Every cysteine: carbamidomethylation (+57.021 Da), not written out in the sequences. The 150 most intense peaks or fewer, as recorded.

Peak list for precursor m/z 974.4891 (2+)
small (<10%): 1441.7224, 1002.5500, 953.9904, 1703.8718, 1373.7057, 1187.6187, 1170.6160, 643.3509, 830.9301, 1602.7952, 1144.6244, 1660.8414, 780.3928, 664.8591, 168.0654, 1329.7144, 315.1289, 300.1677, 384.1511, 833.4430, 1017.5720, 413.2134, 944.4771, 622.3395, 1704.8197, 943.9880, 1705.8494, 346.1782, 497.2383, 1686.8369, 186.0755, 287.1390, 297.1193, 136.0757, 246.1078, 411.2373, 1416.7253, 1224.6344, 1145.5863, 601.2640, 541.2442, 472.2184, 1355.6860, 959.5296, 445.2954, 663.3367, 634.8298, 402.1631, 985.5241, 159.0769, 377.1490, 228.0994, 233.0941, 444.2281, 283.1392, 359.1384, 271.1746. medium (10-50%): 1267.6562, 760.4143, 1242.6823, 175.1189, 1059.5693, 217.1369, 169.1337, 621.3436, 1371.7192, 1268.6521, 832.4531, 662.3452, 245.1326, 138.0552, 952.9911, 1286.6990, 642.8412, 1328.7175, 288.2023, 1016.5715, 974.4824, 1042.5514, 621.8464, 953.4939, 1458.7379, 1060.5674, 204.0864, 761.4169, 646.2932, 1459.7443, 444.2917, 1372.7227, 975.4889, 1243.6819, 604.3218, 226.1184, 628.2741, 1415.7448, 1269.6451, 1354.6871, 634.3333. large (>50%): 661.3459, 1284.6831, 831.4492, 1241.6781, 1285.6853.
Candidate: LMTGSSSPQGK(+43.01)AVGCGVLR
Assignment confidence: highly likely, 90%
Chemical formula: C79H138N26O27S2; Intensity explained: 67%; Bond coverage: 15 of 18; Source protein: Uncharacterized protein (DPMN_121836, A0A9D4GNJ1); Residues: 305-323; Order not fixed by the main ion series: L1-M2, G4-S5, G16-V17
Peak identities: int(TG) (159.0769); y1 (175.1189); a2 (217.1369); int(PQ) (226.1184); int(TGS-18) (228.0994); int(MT) (233.0941); b2 (245.1326); int(TGS) (246.1078); y2-17 (271.1746); int(PQG) (283.1392); y2 (288.2023); int(GK(+43.01)A) (300.1677); b3 (346.1782); int(MTGS) (377.1490); y4 (444.2917); y4 M+1 (445.2954); b5-18 (472.2184); y5 (604.3218); y12-17^2 (634.3333); y12-17^2 M+1 (634.8298); y12^2 (642.8412); b7-18 (646.2932); y6 (661.3459); y6 M+1 (662.3452); y7 (760.4143); y7 M+1 (761.4169); y8 (831.4492); y8 M+1 (832.4531); parent^2 (974.4824); y9-17 (985.5241); y9 (1002.5500); y10-17 (1042.5514); y10 (1059.5693); y10 M+1 (1060.5674); y11-17 (1170.6160); y11 (1187.6187); y12-17 (1267.6562); y12-17 M+1 (1268.6521); y12-17 M+2 (1269.6451); y12 (1284.6831); y12 M+1 (1285.6853); y12 M+2 (1286.6990); y13-17 (1354.6871); y13-17 M+1 (1355.6860); y13 (1371.7192); y13 M+1 (1372.7227); y14-17 (1441.7224); y14 (1458.7379); y14 M+1 (1459.7443); y16 (1602.7952); y17-17 (1686.8369)

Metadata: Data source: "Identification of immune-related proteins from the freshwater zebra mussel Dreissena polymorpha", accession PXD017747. The sample originates from Dreissena polymorpha. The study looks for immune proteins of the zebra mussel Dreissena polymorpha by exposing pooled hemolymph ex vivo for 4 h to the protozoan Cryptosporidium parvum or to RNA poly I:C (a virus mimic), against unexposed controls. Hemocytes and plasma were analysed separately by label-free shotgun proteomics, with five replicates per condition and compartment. Enzyme used for proteolysis: trypsin. Recorded on Q Exactive HF.